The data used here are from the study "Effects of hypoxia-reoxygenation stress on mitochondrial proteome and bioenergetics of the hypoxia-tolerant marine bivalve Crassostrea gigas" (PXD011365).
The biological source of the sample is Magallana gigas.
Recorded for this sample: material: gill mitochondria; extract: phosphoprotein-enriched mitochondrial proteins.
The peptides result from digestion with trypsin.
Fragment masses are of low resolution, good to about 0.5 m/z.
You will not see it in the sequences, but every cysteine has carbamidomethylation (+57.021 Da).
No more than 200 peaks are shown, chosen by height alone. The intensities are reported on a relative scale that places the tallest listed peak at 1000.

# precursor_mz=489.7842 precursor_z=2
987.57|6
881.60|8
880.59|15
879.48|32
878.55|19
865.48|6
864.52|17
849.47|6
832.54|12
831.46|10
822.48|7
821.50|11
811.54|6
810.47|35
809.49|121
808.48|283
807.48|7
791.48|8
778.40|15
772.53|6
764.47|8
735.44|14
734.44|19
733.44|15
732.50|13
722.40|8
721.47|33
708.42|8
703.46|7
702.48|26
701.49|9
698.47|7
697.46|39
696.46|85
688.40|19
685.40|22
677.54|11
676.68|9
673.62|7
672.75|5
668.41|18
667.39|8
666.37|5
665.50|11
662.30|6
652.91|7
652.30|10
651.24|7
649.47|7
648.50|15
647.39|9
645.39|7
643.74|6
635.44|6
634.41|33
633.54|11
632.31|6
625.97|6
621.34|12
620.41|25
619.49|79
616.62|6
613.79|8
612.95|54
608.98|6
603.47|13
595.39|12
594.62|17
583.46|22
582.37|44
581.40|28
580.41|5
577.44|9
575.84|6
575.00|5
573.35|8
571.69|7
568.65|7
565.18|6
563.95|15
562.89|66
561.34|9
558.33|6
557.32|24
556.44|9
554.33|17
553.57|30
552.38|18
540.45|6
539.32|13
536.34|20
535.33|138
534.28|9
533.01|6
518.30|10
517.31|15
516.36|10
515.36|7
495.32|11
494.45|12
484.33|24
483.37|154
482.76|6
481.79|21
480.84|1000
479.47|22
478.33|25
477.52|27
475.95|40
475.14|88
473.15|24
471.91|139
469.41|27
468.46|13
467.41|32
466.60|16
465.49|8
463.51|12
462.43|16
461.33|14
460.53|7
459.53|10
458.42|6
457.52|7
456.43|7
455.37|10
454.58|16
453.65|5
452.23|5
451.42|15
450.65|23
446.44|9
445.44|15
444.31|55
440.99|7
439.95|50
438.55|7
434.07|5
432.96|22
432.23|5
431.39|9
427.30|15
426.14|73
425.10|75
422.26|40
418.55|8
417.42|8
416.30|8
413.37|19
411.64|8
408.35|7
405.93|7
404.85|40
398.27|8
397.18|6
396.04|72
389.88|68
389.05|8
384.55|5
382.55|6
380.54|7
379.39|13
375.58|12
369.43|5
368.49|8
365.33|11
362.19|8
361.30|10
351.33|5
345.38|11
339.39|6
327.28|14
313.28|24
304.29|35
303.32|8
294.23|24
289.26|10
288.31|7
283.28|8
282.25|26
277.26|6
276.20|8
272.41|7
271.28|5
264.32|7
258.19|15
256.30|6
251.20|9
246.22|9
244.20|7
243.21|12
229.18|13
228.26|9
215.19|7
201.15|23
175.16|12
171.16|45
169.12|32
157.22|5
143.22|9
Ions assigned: y2 +FK 294.23, y3 +Q 422.26, y4 +L 535.33, y5 +V 634.41, y6 +S 721.47, y7 +S 808.48, y7++ 404.85, y8 +A 879.48, b2 +VA 171.16, b5 +SSV 444.31, b6 +L 557.32, b7 +Q 685.40, precursor-H2O++ 480.84, b5 isotope 445.44, y4 isotope 536.34, b6 isotope 558.33, y5 isotope 635.44, y6 isotope 722.40, y7 isotope 809.49, y8 isotope 880.59
Proposed sequence: VASSVLQFK
How sure: firm
Modified residues: none | Molecular formula: C45H75N11O13 | Order not shown by the fragments: F8-K9